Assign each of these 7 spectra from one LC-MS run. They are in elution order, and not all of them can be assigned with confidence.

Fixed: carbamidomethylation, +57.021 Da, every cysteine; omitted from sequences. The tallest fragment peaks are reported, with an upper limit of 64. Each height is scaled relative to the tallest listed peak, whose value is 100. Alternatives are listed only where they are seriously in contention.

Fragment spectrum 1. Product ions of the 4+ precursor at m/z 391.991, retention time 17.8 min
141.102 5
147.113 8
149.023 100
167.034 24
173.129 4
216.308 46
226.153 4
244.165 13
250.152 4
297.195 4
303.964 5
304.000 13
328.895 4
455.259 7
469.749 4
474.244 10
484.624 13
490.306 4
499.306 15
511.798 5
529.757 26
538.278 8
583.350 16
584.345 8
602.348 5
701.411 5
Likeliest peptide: LSAKPAPAKVETKPK
ID confidence: 99%
Other candidates: n/a
Chemical formula: C71H125N19O20
Backbone bonds with an ion: 7 of 14
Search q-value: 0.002
Observed mass: 1563.935 Da
Assignments: y1 +K = 147.113, y2 +P = 244.165, y5 +ETK = 602.348, y6 +V = 701.411, y9^2 +PAK = 499.306, y11^2 +PA = 583.350, y14^3 +SAK = 484.624, y2-H2O = 226.153, y5-H2O = 584.345, y9-H2O^2 = 490.306, a2 = 173.129

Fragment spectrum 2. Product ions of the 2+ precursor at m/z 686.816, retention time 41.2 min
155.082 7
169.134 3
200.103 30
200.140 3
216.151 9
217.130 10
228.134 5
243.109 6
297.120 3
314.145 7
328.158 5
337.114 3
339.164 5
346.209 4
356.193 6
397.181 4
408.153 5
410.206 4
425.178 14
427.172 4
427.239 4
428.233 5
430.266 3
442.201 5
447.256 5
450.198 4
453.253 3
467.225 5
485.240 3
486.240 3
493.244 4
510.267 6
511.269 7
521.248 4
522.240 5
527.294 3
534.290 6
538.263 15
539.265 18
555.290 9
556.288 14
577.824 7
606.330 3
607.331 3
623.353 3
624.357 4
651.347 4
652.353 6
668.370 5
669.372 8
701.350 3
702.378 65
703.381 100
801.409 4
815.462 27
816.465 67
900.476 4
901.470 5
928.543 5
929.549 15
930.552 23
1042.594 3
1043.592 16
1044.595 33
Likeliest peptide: YSAGELQQMM(+15.99)AK
ID confidence: 30%
Other candidates: YSAGELQQM(+15.99)MAK (30%)
Observed mass: 1371.617 Da
Assignments under the best match: y2-H2O = 200.140
Likely co-fragmented peptide: GAAQNIIPASTGAAK [z=2] - b3 = 200.103, y4 = 346.209, b5 = 442.201, y5 = 447.256, y6 = 534.290, b6 = 555.290, b7 = 668.370, y8 = 702.378, y9 = 815.462, y10 = 928.543, y11 = 1042.594

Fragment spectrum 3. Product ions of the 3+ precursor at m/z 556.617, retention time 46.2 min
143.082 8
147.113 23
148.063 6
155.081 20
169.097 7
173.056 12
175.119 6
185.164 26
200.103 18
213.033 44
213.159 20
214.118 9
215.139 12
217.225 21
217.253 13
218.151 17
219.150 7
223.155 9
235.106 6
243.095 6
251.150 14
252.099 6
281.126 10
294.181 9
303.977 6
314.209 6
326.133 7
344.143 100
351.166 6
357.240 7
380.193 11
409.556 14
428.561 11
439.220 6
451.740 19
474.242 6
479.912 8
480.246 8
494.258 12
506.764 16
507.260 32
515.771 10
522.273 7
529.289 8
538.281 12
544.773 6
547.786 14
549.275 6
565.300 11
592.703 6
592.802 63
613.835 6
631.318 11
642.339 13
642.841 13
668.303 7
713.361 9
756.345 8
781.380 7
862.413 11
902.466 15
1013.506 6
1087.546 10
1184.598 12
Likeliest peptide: GAAAAAAPPETSEHLFK
ID confidence: 90%
Other candidates: n/a
Chemical formula: C74H114N20O24
Backbone bonds with an ion: 5 of 16
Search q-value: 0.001
From protein: RAB32, member RAS onco family (RAB32, E1BA60)
Location: 256-272
Observed mass: 1666.829 Da
Assignments: y1 +K = 147.113, y2 +F = 294.181, y9 = 1087.546, y10 +P = 1184.598, y10^2 = 592.802, b3 +GAA = 200.103

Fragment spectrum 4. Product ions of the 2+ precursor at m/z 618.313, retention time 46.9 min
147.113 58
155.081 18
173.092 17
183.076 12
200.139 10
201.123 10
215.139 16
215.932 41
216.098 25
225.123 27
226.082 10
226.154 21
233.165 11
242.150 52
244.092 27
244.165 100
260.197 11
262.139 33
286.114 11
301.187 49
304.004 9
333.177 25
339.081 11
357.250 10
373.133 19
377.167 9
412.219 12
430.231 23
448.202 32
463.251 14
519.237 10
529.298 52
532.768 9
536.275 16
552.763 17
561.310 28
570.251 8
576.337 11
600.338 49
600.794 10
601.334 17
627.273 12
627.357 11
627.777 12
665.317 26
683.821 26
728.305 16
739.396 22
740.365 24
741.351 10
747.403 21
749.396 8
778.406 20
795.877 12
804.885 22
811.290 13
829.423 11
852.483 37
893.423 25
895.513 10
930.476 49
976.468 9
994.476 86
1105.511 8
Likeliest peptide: LQTDIEEM(+15.99)IK
ID confidence: 99%
Other candidates: n/a
Chemical formula: C52H90N12O20S
Backbone bonds with an ion: 7 of 9
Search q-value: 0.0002
From protein: Basement membrane-specific heparan sulfate proteoglycan core protein (LAMA1, F1MEG3)
Location: 1667-1676
Observed mass: 1234.611 Da
Assignments: y1 +K = 147.113, y2 +I = 260.197, y4 +EM(+15.99) = 536.275, y5 +E = 665.317, y6 +I = 778.406, y7 +D = 893.423, y8 +T = 994.476, b2 +LQ = 242.150, y8-CH4SO = 930.476, y8-H2O = 976.468, y9-NH3 = 1105.511, y9-H2O^2 = 552.763, b2-NH3 = 225.123
Likely co-fragmented peptide: GNNVLYISTQK [z=2] - b3 = 286.114, y4 = 463.251, y5 = 576.337, y6 = 739.396, y7 = 852.483

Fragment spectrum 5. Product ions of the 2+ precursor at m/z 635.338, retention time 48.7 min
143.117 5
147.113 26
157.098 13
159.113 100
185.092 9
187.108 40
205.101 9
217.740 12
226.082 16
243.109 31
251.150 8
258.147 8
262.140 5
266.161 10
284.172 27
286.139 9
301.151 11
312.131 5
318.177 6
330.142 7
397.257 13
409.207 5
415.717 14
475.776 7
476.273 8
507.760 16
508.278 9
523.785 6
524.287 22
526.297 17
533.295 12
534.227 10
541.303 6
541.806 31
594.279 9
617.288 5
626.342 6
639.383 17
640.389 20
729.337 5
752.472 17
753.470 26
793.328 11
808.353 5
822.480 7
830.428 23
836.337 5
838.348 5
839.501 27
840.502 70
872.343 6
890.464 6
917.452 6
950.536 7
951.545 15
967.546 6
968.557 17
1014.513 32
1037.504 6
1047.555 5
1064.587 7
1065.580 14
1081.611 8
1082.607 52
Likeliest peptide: AALPSPALSAEDK
ID confidence: 90%
Other candidates: n/a
Chemical formula: C55H92N14O20
Backbone bonds with an ion: 5 of 12
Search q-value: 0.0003
From protein: Tyrosine-protein phosphatase non-receptor type 23 (PTPN23, E1BIU7)
Location: 538-550
Observed mass: 1268.661 Da
Assignments: y1 +K = 147.113, y2 +D = 262.140, y8 = 830.428, y8^2 = 415.717, y9 +S = 917.452, y10 +P = 1014.513, y10^2 = 507.760

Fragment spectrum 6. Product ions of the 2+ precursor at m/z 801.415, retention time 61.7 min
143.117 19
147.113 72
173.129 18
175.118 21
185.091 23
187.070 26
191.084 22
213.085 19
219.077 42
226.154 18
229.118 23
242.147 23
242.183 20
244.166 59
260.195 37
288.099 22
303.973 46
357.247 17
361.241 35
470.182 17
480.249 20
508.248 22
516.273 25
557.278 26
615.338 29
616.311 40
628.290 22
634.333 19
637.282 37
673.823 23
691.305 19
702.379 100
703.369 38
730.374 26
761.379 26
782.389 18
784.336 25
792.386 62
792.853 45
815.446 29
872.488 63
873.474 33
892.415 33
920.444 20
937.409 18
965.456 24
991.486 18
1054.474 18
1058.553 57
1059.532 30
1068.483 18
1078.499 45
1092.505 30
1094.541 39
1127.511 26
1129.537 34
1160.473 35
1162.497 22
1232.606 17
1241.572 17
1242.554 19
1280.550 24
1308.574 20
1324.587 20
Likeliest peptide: AALDHEAQELYTLK
ID confidence: 99%
Other candidates: n/a
Chemical formula: C71H112N18O24
Backbone bonds with an ion: 9 of 13
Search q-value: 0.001
From protein: Protocadherin-16 (DCHS1, A0AAA9S2A5)
Location: 1135-1148
Observed mass: 1600.815 Da
Assignments: y1 +K = 147.113, y2 +L = 260.195, y3 +T = 361.241, y10^2 = 616.311, y11^2 +D = 673.823, y12^2 +L = 730.374, b5 = 508.248, b6 +E = 637.282, b10 = 1078.499, b11 +Y = 1241.572, y2-H2O = 242.183, b12-H2O = 1324.587, a5 = 480.249, parent-H2O^2 = 792.386

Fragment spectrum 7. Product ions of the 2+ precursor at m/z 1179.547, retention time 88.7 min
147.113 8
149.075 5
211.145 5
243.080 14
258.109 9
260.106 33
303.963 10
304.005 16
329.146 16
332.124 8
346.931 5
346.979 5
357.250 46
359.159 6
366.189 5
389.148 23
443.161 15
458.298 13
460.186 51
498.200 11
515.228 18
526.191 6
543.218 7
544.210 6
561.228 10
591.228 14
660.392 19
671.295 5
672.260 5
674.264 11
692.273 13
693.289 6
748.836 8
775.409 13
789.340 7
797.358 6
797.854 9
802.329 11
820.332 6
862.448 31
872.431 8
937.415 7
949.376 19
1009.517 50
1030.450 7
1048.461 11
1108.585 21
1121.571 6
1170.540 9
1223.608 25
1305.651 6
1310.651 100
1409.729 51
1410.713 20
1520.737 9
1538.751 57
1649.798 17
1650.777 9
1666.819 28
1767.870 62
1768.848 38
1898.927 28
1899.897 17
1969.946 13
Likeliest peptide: MQEAMTQEVSDVFSDTTTPIK
ID confidence: 99%
Other candidates: n/a
Chemical formula: C99H160N24O38S2
Backbone bonds with an ion: 17 of 20
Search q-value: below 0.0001
From protein: Vinculin (VCL, A0ABI0NNT6)
Location: 587-607
Observed mass: 2357.079 Da
Assignments: y1 +K = 147.113, y3 +PI = 357.250, y4 +T = 458.298, y6 +TT = 660.392, y7 +D = 775.409, y8 +S = 862.448, y9 +F = 1009.517, y10 +V = 1108.585, y11 +D = 1223.608, y12 +S = 1310.651, y13 +V = 1409.729, y14 +E = 1538.751, y15 +Q = 1666.819, y16 +T = 1767.870, y17 +M = 1898.927, y18 +A = 1969.946, b2 +MQ = 260.106, b3 +E = 389.148, b4 +A = 460.186, b5 +M = 591.228, b6 +T = 692.273, b7 +Q = 820.332, b8 +E = 949.376, b9 +V = 1048.461, y14-H2O = 1520.737, y15-NH3 = 1649.798, b2-NH3 = 243.080, b4-NH3 = 443.161, b6-H2O = 674.264, b7-H2O = 802.329, b9-H2O = 1030.450, parent-H2O^2 = 1170.540, internal PI = 211.145, internal QE = 258.109, internal QEA = 329.146, internal TQE = 359.159

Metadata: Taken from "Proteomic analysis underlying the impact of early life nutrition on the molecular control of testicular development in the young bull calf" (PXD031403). The material is from Bos taurus. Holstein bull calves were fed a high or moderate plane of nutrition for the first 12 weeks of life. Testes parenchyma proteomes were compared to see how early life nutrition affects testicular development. Sample details: material: testes parenchyma. Digestion of the proteins employed trypsin. Tandem mass spectra were obtained on Q Exactive by means of HCD fragmentation.